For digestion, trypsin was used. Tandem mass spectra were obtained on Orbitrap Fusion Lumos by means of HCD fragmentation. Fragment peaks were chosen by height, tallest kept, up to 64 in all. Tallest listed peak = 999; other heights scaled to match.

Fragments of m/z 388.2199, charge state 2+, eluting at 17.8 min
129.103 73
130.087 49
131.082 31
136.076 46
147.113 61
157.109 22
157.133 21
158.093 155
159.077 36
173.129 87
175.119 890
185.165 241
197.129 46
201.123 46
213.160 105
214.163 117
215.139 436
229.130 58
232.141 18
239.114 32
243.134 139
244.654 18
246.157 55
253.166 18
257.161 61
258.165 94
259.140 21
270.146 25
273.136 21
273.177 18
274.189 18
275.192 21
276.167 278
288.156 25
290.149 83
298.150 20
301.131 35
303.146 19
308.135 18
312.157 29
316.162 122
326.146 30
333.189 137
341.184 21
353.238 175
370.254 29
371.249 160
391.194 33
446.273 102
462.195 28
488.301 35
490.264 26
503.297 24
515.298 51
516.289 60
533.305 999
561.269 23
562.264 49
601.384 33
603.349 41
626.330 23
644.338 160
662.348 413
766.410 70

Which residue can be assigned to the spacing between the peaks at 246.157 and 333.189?
The distance between the peaks is 87.032, which fits the residue mass of serine (S), 87.032.

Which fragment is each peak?
m/z 175.119: y(1)
m/z 246.157: y(2)
m/z 333.189: y(3)
m/z 446.273: y(4)
m/z 533.305: y(5)
m/z 662.348: y(6)
m/z 243.134: b(2)
m/z 157.109: y(1)-H2O
m/z 158.093: y(1)-NH3
m/z 229.130: y(2)-NH3
m/z 316.162: y(3)-NH3
m/z 515.298: y(5)-H2O
m/z 644.338: y(6)-H2O
m/z 312.157: b(3)-H2O
m/z 215.139: a(2)
m/z 173.129: int. SL-CO
m/z 201.123: int. SL
m/z 270.146: int. SLS-H2O
m/z 288.156: int. SLS

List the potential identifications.
* LESLSAR - 0.99
Apparently also in the isolation window: ASTHYIVDTR (3+), giving b(2) 159.077, y(2) 276.167, y(3) 391.194, y(4) 490.264, y(5) 603.349, y(6) 766.410